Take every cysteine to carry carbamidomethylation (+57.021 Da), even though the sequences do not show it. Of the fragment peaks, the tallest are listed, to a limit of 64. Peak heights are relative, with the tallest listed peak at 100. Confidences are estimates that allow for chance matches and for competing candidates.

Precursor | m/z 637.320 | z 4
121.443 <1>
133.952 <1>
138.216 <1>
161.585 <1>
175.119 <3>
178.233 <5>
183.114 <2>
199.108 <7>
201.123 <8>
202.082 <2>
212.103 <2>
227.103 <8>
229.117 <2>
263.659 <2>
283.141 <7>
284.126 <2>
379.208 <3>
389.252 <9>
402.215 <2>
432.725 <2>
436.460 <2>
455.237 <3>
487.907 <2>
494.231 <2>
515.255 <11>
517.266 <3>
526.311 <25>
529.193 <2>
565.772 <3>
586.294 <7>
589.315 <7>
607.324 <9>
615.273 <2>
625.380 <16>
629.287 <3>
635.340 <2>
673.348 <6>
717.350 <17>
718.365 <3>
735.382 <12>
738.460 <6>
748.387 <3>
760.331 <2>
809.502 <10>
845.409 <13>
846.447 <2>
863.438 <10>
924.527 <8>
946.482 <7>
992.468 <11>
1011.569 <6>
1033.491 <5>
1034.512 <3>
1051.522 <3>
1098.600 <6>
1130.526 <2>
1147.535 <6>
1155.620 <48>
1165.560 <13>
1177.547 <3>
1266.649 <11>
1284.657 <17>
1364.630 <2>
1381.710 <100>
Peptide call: EVQHLQQTSNPEGSSDALVHTLR
Chance of being right: 0.99
Runners-up: none
Modified residues: none
Formula: C106H172N34O39
Monoisotopic mass: 2545.2521 Da
Matched intensity: 73%
Observed mass: 2545.251 Da
Order taken from the database: E1-V2, Q3-H4, T8-S9, T21-L22
Interpreted peaks: 175.119 is y1 | 389.252 is y3 | 526.311 is y4 | 263.659 is y4++ | 625.380 is y5 | 738.460 is y6 | 809.502 is y7 | 924.527 is y8 | 1011.569 is y9 | 1098.600 is y10 | 1155.620 is y11 | 1284.657 is y12 | 1381.710 is y13 | 748.387 is y14++ | 229.117 is b2 | 494.231 is b4 | 607.324 is b5 | 735.382 is b6 | 863.438 is b7 | 1051.522 is b9 | 1165.560 is b10 | 1266.649 is y12-H2O | 589.315 is b5-H2O | 946.482 is b8-H2O | 517.266 is b9-H2O++ | 201.123 is a2 | 199.108 is int. PE-CO | 202.082 is int. SN | 212.103 is int. NP | 227.103 is int. PE | 284.126 is int. PEG | 379.208 is int. QHL

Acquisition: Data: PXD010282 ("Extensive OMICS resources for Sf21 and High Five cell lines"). The study covers Spodoptera frugiperda and Trichoplusia ni. Cleaved with trypsin. These are deconvoluted peaks, so an ion of higher charge, the precursor included, can appear at its 1+ m/z.